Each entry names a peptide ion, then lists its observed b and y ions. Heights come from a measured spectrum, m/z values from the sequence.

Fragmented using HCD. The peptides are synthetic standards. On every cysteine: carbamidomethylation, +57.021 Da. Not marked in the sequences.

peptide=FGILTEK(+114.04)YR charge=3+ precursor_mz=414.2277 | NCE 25
169.595 1 y(2) 2+
175.119 24 y(1)
205.097 42 b(2)
290.664 12 y(3) 2+
318.181 60 b(3)
338.182 98 y(2)
355.185 8 y(4) 2+
405.709 49 y(5) 2+
431.265 15 b(4)
462.251 66 y(6) 2+
518.793 37 y(7) 2+
532.313 7 b(5)
547.304 28 y(8) 2+
580.320 90 y(3)
661.356 3 b(6)
709.363 76 y(4)
810.410 100 y(5)
923.495 39 y(6)

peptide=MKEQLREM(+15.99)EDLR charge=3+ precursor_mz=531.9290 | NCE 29
175.119 2 y(1)
260.143 8 b(2)
288.203 51 y(2)
389.185 4 b(3)
403.230 1 y(3)
482.729 3 y(7) 2+
532.273 58 y(4)
539.271 6 y(8) 2+
603.301 15 y(9) 2+
653.792 27 b(10) 2+
667.822 100 y(10) 2+
731.870 33 y(11) 2+

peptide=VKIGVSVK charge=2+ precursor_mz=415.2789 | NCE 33
147.113 23 y(1)
228.171 16 b(2)
246.181 10 y(2)
333.213 21 y(3)
341.255 7 b(3)
365.745 22 y(7) 2+
398.276 2 b(4)
432.282 5 y(4)
489.303 47 y(5)
584.377 10 b(6)
602.387 100 y(6)
730.482 21 y(7)

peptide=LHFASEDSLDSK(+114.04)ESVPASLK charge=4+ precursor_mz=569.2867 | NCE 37
147.113 19 y(1)
251.150 37 b(2)
258.163 32 y(5) 2+
260.197 8 y(2)
343.169 1 b(6) 2+
347.229 16 y(3)
398.219 22 b(3)
418.266 16 y(4)
444.198 1 b(8) 2+
469.256 12 b(4)
515.319 100 y(5)
536.803 2 y(9) 2+
556.288 6 b(5)
580.320 2 y(10) 2+
614.387 4 y(6)
685.330 8 b(6)
701.419 9 y(7)
800.357 9 b(7)
830.462 9 y(8)
887.389 12 b(8)
1000.473 3 b(9)
1115.500 6 b(10)
1202.532 4 b(11)

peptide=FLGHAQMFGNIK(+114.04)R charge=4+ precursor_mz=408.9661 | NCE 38
175.119 100 y(1)
261.160 13 b(2)
322.696 5 y(4) 2+
327.672 5 b(6) 2+
351.206 8 y(5) 2+
417.257 88 y(2)
455.240 8 b(4)
490.261 4 y(7) 2+
530.341 34 y(3)
589.809 3 y(9) 2+
644.384 86 y(4)
654.336 33 b(6)
701.405 62 y(5)
785.376 16 b(7)
848.474 17 y(6)
979.514 5 y(7)

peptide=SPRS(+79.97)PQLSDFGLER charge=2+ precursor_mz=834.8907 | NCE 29
175.119 29 y(1)
341.193 12 b(3)
508.192 35 b(4)
621.336 100 y(5)
733.303 10 b(6)
736.362 7 y(6)
742.848 51 y(12) 2+
791.375 9 y(13) 2+
823.394 15 y(7)
846.387 15 b(7)
936.479 7 y(8)
1048.446 41 b(9)
1161.590 71 y(10)
1328.588 10 y(11)
1494.662 7 b(13)

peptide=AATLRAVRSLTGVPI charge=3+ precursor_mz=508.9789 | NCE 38
132.102 2 y(1)
143.081 2 b(2)
229.155 100 y(2)
244.129 3 b(3)
420.264 3 b(8) 2+
463.780 2 b(9) 2+
513.314 2 b(5)
520.322 1 b(10) 2+
570.846 3 b(11) 2+
599.357 73 b(12) 2+
648.891 21 b(13) 2+
683.420 2 b(7)
1197.706 2 b(12)